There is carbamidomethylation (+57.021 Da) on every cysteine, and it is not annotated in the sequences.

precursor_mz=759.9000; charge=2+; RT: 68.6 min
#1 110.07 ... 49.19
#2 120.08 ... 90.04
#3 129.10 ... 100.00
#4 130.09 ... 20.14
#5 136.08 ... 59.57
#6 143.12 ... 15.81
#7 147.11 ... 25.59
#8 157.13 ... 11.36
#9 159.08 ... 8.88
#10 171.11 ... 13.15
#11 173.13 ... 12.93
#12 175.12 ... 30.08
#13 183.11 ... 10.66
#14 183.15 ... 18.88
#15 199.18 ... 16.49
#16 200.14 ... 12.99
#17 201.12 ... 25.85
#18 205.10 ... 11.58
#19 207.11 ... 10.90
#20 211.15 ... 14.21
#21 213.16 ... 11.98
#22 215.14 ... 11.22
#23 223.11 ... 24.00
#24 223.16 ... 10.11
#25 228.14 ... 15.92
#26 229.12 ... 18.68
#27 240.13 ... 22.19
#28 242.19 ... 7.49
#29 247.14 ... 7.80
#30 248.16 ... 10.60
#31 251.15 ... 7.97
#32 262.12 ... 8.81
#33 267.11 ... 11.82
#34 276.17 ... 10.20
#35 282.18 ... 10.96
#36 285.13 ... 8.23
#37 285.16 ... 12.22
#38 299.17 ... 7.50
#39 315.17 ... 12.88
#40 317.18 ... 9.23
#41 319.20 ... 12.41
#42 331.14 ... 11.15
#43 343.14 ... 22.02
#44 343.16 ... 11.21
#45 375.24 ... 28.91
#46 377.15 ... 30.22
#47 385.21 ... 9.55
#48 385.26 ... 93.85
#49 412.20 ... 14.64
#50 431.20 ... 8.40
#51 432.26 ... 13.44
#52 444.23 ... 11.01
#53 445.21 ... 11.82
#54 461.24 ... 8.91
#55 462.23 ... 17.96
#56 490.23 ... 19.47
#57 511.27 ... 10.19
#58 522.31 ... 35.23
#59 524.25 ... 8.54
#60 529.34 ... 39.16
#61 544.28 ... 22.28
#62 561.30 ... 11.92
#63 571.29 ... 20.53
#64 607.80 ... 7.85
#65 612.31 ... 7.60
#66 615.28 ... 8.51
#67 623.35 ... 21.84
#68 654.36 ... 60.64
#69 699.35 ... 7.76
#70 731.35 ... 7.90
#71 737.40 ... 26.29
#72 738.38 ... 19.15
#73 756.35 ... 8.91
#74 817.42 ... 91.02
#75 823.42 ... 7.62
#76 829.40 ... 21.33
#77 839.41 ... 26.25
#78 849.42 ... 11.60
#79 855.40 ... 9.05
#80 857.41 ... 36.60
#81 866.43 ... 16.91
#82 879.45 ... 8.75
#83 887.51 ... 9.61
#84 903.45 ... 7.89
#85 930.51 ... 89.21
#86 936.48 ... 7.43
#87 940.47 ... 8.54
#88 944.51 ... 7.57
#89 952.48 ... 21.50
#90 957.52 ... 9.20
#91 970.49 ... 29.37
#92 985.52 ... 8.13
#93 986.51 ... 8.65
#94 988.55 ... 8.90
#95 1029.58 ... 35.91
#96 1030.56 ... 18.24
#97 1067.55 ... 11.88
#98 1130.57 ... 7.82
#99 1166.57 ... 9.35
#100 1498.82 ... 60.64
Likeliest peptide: FGGDLVIYPGDPLR
Certainty: 0.99
Formula: C71H107N17O20; Theoretical neutral mass: 1517.7878 Da; Mass error: -1.6 ppm; Share of listed intensity explained: 33%; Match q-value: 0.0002; Protein's organism: Candida albicans; Neutral mass: 1517.785 Da; Residues the ladder does not order: F1-G2, P9-D11, P12-L13
Annotation: 175.12 [y(1)+] | 385.26 [y(3)+] | 654.36 [y(6)+] | 817.42 [y(7)+] | 930.51 [y(8)+] | 1029.58 [y(9)+] | 205.10 [b(2)+] | 262.12 [b(3)+] | 377.15 [b(4)+] | 490.23 [b(5)+] | 571.29 [b(6)-H2O+] | 462.23 [a(5)+] | 343.16 [internal GGDL] | 385.21 [internal GDLV] | 120.08 [imm F] | 136.08 [imm Y]

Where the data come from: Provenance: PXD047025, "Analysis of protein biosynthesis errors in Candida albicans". The biological material was derived from Candida albicans. Sample conditions: strain: T0; genotype: wild type; material: cells; medium: YPD; time: exponential phase (OD 1.0-1.5). The protein sample was treated with trypsin for digestion. The experiment used Q Exactive as its mass spectrometer.